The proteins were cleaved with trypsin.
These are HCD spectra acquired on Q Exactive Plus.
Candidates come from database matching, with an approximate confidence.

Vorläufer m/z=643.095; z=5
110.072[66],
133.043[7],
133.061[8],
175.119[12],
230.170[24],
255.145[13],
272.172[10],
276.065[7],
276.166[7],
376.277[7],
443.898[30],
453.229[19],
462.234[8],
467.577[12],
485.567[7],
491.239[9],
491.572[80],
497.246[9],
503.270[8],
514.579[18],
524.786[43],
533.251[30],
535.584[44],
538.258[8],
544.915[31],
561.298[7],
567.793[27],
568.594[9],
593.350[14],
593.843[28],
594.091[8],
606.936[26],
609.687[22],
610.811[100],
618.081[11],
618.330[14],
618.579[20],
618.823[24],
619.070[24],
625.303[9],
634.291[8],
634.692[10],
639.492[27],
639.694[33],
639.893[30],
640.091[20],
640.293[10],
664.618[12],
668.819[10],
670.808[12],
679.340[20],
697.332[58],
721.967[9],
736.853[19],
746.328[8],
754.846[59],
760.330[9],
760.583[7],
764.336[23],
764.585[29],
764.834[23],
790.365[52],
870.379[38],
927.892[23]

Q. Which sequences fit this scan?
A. (+229.16)-WK(+229.16)C(+57.02)DGDHDC(+57.02)ADGSDEK(+229.16)DC(+57.02)TPR (0.99)

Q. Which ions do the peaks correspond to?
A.
175.119,y1 +R
272.172,y2 +P
533.251,y4 +C(+57.02)T
503.270,y6²⁺ +K(+229.16)D
567.793,y7²⁺ +E
625.303,y8²⁺ +D
668.819,y9²⁺ +S
697.332,y10²⁺ +G
754.846,y11²⁺ +D
790.365,y12²⁺ +A
870.379,y13²⁺ +C(+57.02)
927.892,y14²⁺ +D
664.618,y15³⁺ +H
721.967,y17³⁺ +GD
524.786,b4²⁺
610.811,b6²⁺ +GD
679.340,b7²⁺ +H
453.229,b7³⁺
736.853,b8²⁺ +D
491.572,b8³⁺
544.915,b9³⁺ +C(+57.02)
568.594,b10³⁺ +A
606.936,b11³⁺ +D
255.145,y2-NH3
746.328,y11-NH3²⁺
639.492,p-H2O⁵⁺
639.694,p-NH3⁵⁺
276.065,internal-C(+57.02)D
110.072,imm H
133.043,imm C(cam)
230.170,cleaved tag
639.893,p-NH3⁵⁺ isotope
640.091,p-NH3⁵⁺ 2nd isotope
640.293,p-NH3⁵⁺ 3rd isotope

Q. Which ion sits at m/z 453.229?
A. You are looking at b7³⁺ at m/z 453.229, which corresponds to the first 7 residues (WKCDGDH), charge 3+.

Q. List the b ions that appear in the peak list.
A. b4, b6, b7, b8, b9, b10 and b11.